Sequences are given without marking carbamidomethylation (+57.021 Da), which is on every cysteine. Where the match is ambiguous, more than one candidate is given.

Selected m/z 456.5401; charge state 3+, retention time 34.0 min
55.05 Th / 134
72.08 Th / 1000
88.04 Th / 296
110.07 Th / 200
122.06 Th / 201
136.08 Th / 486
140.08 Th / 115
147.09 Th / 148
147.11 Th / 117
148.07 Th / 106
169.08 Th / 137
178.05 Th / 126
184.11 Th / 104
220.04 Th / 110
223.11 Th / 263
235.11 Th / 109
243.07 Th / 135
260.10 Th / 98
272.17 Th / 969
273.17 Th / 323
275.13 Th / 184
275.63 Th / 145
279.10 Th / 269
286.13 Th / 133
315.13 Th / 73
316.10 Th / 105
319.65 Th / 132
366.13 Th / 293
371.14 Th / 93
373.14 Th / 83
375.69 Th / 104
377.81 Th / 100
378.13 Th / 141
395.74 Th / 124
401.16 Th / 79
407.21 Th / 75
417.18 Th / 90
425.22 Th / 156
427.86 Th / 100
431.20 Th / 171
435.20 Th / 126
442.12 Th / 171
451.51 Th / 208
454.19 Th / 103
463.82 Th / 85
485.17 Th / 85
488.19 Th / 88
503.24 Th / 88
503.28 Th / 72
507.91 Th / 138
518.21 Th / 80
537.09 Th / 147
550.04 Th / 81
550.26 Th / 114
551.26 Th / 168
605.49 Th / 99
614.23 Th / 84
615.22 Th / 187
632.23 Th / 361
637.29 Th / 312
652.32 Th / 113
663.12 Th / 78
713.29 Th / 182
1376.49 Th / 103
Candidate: QMAGEDVSYDPR, probability 90%
Elemental formula: C56H86N16O22S | Theoretical neutral mass: 1366.5823 Da | Explained intensity: 37% | Cleavages seen: 4 of 11 | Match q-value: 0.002 | Protein: Membrane protein (aniA, I3R6M2) | Position in protein: 231-242 | Precursor neutral mass: 1366.598 Da | Order taken from the database: Q1-D6, Y9-D10, P11-R12
Peaks accounted for:
55.05 Th / 134 unassigned
72.08 Th / 1000 imm(V)
88.04 Th / 296 unassigned
110.07 Th / 200 unassigned
122.06 Th / 201 unassigned
136.08 Th / 486 imm(Y)
140.08 Th / 115 unassigned
147.09 Th / 148 unassigned
147.11 Th / 117 unassigned
148.07 Th / 106 unassigned
169.08 Th / 137 unassigned
178.05 Th / 126 unassigned
184.11 Th / 104 unassigned
220.04 Th / 110 unassigned
223.11 Th / 263 unassigned
235.11 Th / 109 unassigned
243.07 Th / 135 unassigned
260.10 Th / 98 unassigned
272.17 Th / 969 y2
273.17 Th / 323 unassigned
275.13 Th / 184 unassigned
275.63 Th / 145 unassigned
279.10 Th / 269 unassigned
286.13 Th / 133 unassigned
315.13 Th / 73 unassigned
316.10 Th / 105 unassigned
319.65 Th / 132 unassigned
366.13 Th / 293 internal-SYD
371.14 Th / 93 b4-NH3
373.14 Th / 83 internal-AGED
375.69 Th / 104 unassigned
377.81 Th / 100 unassigned
378.13 Th / 141 unassigned
395.74 Th / 124 unassigned
401.16 Th / 79 internal-GEDV
407.21 Th / 75 unassigned
417.18 Th / 90 unassigned
425.22 Th / 156 unassigned
427.86 Th / 100 unassigned
431.20 Th / 171 unassigned
435.20 Th / 126 unassigned
442.12 Th / 171 unassigned
451.51 Th / 208 unassigned
454.19 Th / 103 unassigned
463.82 Th / 85 unassigned
485.17 Th / 85 unassigned
488.19 Th / 88 unassigned
503.24 Th / 88 unassigned
503.28 Th / 72 unassigned
507.91 Th / 138 unassigned
518.21 Th / 80 unassigned
537.09 Th / 147 unassigned
550.04 Th / 81 unassigned
550.26 Th / 114 y4
551.26 Th / 168 unassigned
605.49 Th / 99 unassigned
614.23 Th / 84 b6-H2O
615.22 Th / 187 unassigned
632.23 Th / 361 b6
637.29 Th / 312 y5
652.32 Th / 113 unassigned
663.12 Th / 78 unassigned
713.29 Th / 182 b7-H2O
1376.49 Th / 103 unassigned

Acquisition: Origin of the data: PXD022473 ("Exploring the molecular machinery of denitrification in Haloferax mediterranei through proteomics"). Sample species: Haloferax mediterranei ATCC 33500. The study characterises the membrane proteome of the haloarchaeon Haloferax mediterranei grown anaerobically with nitrate (denitrifying conditions). Membranes were solubilised with Triton X-100 into micelles, which were enriched for denitrification enzymes by two anion-exchange chromatography steps, and the crude extract and eluates were analysed by LC-MS/MS. The sample: strain: R-4 (ATCC 33500); material: membrane fraction (detergent micelles); genotype: wild type; treatment: anaerobic with 50 mM nitrate (denitrifying); time: 6 days anaerobic incubation; medium: 20% salt water with 0.5% yeast extract; extract: Triton X-100 solubilised membrane proteins; method: reversed-phase peptide LC, positive ESI QTOF, Auto MS/MS. The peptides result from digestion with trypsin. These are CID spectra.